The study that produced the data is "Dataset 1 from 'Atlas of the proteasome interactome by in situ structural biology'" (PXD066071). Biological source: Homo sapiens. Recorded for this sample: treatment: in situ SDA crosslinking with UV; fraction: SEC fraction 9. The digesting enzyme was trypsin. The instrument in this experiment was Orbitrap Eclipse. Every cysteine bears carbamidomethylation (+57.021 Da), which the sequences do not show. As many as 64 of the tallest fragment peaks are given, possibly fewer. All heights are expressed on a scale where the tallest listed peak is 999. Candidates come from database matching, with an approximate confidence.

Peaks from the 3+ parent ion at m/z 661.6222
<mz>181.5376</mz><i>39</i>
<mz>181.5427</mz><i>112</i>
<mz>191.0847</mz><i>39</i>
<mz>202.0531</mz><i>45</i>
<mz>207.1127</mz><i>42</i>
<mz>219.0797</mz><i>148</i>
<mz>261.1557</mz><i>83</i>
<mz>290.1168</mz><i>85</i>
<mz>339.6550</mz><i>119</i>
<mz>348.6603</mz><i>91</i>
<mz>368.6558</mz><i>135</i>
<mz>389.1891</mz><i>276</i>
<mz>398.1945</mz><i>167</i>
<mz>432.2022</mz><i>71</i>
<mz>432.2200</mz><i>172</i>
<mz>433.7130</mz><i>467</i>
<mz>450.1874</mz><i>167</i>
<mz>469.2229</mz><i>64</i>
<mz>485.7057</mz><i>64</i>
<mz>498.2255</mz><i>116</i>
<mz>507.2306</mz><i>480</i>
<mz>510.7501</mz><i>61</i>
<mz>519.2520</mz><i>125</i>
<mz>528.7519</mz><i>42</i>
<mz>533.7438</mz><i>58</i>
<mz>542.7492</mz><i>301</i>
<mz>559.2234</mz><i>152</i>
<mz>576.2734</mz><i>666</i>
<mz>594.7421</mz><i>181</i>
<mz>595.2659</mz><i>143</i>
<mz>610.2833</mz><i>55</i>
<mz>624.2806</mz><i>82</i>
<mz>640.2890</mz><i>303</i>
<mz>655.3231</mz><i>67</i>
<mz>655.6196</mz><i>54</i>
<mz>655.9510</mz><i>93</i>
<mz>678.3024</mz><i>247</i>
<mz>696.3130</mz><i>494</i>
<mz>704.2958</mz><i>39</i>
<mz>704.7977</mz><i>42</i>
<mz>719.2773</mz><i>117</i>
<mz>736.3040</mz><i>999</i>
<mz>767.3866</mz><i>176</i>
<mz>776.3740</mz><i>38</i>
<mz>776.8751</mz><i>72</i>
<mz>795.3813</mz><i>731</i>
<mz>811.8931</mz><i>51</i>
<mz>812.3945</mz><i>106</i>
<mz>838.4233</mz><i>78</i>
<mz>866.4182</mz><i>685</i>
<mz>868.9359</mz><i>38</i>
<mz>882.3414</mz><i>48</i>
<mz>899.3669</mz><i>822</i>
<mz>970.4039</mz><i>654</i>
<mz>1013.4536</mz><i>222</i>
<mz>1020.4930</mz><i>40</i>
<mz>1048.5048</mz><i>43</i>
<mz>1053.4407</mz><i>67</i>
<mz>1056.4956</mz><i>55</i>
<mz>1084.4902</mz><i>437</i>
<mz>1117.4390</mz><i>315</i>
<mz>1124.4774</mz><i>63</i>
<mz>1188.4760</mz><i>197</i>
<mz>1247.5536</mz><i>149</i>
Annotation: [(736.3040, "y7"), (899.3669, "y8"), (795.3813, "b7"), (866.4182, "b8"), (576.2734, "y6"), (970.4039, "y9"), (696.3130, "b6"), (507.2306, "b9^2+"), (433.7130, "b8^2+"), (1084.4902, "b10"), (1117.4390, "y10"), (640.2890, "precursor-64^3+"), (542.7492, "b10^2+"), (389.1891, "b7-18^2+"), (678.3024, "b6-18"), (1013.4536, "b9"), (1188.4760, "y11"), (594.7421, "y11^2+"), (767.3866, "a7"), (432.2200, "y4"), (450.1874, "y8^2+"), (398.1945, "b7^2+"), (559.2234, "y10^2+"), (1247.5536, "b11"), (219.0797, "internal AM[+15.9949]"), (595.2659, "b5"), (368.6558, "y7^2+"), (519.2520, "y5"), (339.6550, "b6-18^2+"), (719.2773, "y7-17"), (498.2255, "b9-18^2+"), (655.9510, "precursor-17^3+"), (348.6603, "b6^2+"), (290.1168, "internal AM[+15.9949]A"), (261.1557, "y2"), (624.2806, "b11^2+"), (838.4233, "a8"), (432.2022, "b4"), (1053.4407, "y10-64"), (485.7057, "y9^2+"), (1124.4774, "y11-64"), (533.7438, "b10-18^2+"), (1056.4956, "a10"), (655.6196, "precursor-18^3+"), (882.3414, "y8-17"), (704.7977, "b12^2+ isotope"), (1020.4930, "b10-64"), (191.0847, "internal AM[+15.9949]-28"), (704.2958, "b12^2+")]
Matches:
1. RSGMYTVAM[+15.9949]AYCGSGNNK (99%)
Mass error: +0.2 ppm
Explained intensity: 93%
Bonds covered: 12 of 17
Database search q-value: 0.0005
Protein's organism: Homo sapiens
Residues whose order the peaks leave open: R1-M4, G15-N16, N17-K18